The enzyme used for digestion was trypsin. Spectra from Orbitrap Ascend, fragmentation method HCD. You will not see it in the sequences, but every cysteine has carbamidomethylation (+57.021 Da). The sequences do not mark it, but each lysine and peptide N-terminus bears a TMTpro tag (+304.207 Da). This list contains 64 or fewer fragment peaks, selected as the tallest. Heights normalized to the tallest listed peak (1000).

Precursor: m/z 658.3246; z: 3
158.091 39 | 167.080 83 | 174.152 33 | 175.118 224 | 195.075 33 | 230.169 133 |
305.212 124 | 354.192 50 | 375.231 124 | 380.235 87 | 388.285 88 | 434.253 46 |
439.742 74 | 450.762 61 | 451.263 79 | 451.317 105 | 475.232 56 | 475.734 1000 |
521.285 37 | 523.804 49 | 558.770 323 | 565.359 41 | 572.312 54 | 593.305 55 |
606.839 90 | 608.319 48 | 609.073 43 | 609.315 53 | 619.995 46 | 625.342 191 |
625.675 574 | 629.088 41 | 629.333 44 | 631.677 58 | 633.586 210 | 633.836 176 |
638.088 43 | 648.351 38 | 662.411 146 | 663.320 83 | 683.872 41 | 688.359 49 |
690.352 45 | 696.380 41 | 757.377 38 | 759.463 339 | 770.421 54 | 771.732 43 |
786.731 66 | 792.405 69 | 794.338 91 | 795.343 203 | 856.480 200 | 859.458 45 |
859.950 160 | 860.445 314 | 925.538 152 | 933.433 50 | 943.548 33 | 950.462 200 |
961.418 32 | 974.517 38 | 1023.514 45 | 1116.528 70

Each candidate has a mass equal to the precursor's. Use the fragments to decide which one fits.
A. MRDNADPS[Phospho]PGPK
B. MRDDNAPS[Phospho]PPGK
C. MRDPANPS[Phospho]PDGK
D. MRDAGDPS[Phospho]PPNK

Option: D; peptide: MRDAGDPS[Phospho]PPNK. Matched b and y ions stand at 2 for A, 2 for B, 2 for C and 9 for D.

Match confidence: confident
Annotated peaks: 475.734 -> b(6)++; 759.463 -> y(4); 558.770 -> b(8)-H3PO4++; 950.462 -> b(6); 925.538 -> y(6)-H3PO4; 662.411 -> y(3); 305.212 -> tag ion; 451.317 -> y(1); 380.235 -> y(4)++; 1116.528 -> b(8)-H3PO4; 933.433 -> b(6)-NH3; 354.192 -> b(3)++; 1023.514 -> y(6); 690.352 -> b(3)-NH3; 565.359 -> y(2)